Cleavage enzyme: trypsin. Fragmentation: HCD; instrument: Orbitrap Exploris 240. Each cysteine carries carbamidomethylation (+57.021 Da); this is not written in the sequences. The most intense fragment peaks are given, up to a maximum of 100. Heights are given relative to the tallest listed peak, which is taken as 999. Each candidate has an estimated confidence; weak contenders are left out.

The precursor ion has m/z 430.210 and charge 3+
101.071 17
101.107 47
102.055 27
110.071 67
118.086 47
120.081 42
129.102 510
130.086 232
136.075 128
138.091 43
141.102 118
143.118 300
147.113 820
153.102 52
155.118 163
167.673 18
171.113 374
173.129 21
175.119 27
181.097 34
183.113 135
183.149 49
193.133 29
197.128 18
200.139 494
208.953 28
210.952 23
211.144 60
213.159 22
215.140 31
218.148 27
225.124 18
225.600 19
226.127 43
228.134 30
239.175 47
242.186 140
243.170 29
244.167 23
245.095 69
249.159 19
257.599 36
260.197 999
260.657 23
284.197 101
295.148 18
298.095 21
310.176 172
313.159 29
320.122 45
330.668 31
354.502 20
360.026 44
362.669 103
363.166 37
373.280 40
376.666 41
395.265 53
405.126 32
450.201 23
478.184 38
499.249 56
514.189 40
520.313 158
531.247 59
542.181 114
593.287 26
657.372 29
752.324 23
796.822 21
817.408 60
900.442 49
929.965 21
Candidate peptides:
1) NLPM[+15.9949]CHPLYK: 99%
PTMs: oxidation on M4 | Formula: C57H89N15O15S2 | Monoisotopic mass: 1287.6104 Da | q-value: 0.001 | Order not fixed by the main ion series: N1-L2, P3-M4, P7-L8
Fragment annotation: 101.107 is imm K | 110.071 is imm H | 129.102 is y1-18 | 130.086 is y1-17 | 136.075 is imm Y | 147.113 is y1 | 200.139 is a2 | 228.134 is b2 | 260.657 is y4(2+) | 310.176 is y2 | 354.502 is y8(3+) | 405.126 is internal-PM[+15.9949]C | 499.249 is y8-64(2+) | 520.313 is y4 | 531.247 is y8(2+) | 542.181 is internal-PM[+15.9949]CH | 657.372 is y5 | 752.324 is internal-PM[+15.9949]CHPL | 817.408 is y6 | 900.442 is y7-64